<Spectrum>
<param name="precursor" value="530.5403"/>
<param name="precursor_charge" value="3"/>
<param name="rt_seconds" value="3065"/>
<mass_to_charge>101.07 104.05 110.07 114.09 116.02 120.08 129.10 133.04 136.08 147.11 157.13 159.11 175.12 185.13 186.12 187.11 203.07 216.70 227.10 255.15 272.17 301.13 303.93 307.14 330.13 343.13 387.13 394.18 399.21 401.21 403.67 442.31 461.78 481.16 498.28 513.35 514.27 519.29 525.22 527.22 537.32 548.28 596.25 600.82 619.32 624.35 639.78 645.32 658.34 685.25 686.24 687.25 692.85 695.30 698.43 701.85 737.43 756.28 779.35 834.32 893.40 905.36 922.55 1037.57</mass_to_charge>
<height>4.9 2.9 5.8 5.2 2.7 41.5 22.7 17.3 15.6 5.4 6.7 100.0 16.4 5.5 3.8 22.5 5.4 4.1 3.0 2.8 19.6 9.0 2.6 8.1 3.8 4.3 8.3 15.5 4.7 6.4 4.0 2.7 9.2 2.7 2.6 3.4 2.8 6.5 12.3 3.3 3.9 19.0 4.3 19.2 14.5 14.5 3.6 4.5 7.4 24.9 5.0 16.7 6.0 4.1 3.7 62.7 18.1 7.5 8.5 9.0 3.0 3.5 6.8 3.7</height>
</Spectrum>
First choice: YHPEC[Carbamidomethyl]FAC[Carbamidomethyl]MSC[Carbamidomethyl]K (confidence 0.99)
PTMs: carbamidomethylation on C5, carbamidomethylation on C8 and carbamidomethylation on C11 | Mass error: +3.7 ppm | Matched intensity: 33% | Bond coverage: 9 of 11 | Neutral mass: 1588.599 Da
Annotation: 147.11 -> y1 +K, 307.14 -> y2 +C[Carbamidomethyl], 394.18 -> y3 +S, 525.22 -> y4 +M, 685.25 -> y5 +C[Carbamidomethyl], 343.13 -> y5^2, 756.28 -> y6 +A, 301.13 -> b2 +YH, 527.22 -> b4 +PE, 687.25 -> b5 +C[Carbamidomethyl], 834.32 -> b6 +F, 905.36 -> b7 +A, 129.10 -> y1-H2O, 387.13 -> PEC[Carbamidomethyl] internal, 104.05 -> imm(M), 110.07 -> imm(H), 120.08 -> imm(F), 133.04 -> imm(C(cam)), 136.08 -> imm(Y)
Further peaks fit a co-eluting peptide: SVSDYDGKLSSFKR, charge 3, m/z 530.27; its peaks: 175.12 -> y1, 187.11 -> b2, 537.32 -> y4, 624.35 -> y5, 737.43 -> y6, 922.55 -> y8, 1037.57 -> y9

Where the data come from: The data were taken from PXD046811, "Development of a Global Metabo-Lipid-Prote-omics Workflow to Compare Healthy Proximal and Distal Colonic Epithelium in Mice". The sample was sourced from Mus musculus. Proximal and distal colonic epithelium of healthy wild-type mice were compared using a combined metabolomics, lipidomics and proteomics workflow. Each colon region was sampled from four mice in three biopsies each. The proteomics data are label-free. Sample conditions: genotype: wild type; health: healthy. The protease here was trypsin. Peptides were fragmented with HCD and the spectra were recorded on Q Exactive HF-X.